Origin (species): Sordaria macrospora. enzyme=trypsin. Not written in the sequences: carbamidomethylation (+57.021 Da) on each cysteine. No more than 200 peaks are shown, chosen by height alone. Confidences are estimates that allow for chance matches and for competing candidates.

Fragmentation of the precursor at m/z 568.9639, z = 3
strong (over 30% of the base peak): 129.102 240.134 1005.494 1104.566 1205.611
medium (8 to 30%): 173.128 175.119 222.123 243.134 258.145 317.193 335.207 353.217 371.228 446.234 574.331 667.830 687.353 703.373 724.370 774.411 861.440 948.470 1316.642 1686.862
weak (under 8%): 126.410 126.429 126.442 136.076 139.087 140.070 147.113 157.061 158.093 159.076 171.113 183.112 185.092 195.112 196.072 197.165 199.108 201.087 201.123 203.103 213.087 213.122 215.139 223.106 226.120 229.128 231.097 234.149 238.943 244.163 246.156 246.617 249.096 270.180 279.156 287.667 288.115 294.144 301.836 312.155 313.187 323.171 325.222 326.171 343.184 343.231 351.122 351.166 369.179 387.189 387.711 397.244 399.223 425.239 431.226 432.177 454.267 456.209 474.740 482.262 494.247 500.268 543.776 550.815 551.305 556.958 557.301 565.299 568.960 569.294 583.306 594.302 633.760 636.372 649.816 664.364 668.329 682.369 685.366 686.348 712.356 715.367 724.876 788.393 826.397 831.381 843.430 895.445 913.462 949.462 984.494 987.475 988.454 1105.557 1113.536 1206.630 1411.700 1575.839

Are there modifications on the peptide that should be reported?
The answer is no.

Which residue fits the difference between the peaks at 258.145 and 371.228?
The gap amounts to 113.083; the matching residue is leucine or isoleucine (L/I) at residue mass 113.084.

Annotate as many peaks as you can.
- 158.09: y1-NH3
- 159.08: internal SA
- 173.13: internal TV-CO
- 175.12: y1
- 183.11: internal TV-H2O
- 201.09: internal AE
- 201.12: internal TV
- 203.10: internal ET-CO
- 213.09: internal ET-H2O
- 215.14: internal LE-CO
- 229.13: y2-NH3
- 231.10: internal ET
- 240.13: b2-H2O
- 243.13: internal LE
- 246.16: y2
- 258.15: b2
- 279.16: y5-NH3++
- 287.67: y5++
- 317.19: y3
- 343.18: y6-H2O++
- 343.23: a3
- 353.22: b3-H2O
- 369.18: internal EKE-H2O
- 371.23: b3
- 387.19: internal EKE
- 387.71: y7++
- 431.23: y8++
- 446.23: y4
- 474.74: y9++
- 482.26: b4-H2O
- 494.25: y10-H2O++
- 500.27: b4
- 543.78: y11-H2O++
- 557.30: y5-NH3
- 568.96: p+++
- 574.33: y5
- 583.31: b5-H2O
- 594.30: y12-H2O++
- 667.83: y13++
- 668.33: y13++ isotope
- 682.37: b6-H2O
- 685.37: y6-H2O
- 686.35: y6-NH3
- 703.37: y6
- 715.37: y14-H2O++
- 724.37: y14++
- 724.88: y14++ isotope
- 774.41: y7
- 843.43: y8-H2O
- 861.44: y8
- 913.46: b9-H2O
- 948.47: y9
- 984.49: b10-H2O
- 1005.49: y10
- 1104.57: y11
- 1113.54: b11-H2O
- 1205.61: y12
- 1316.64: y13-H2O
- 1575.84: y15

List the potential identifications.
* EKLETVGSSAEKEAAR - almost certain, 99%

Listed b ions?
b2, b3 and b4.

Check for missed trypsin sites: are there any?
2 skipped, after K2 and K12.

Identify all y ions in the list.
y1, y2, y3, y4, y5, y6, y7, y8, y9, y10, y11, y12, y13, y14 and y15.

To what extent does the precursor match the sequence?
Theory gives m/z 568.9636; the error is then +0.5 ppm.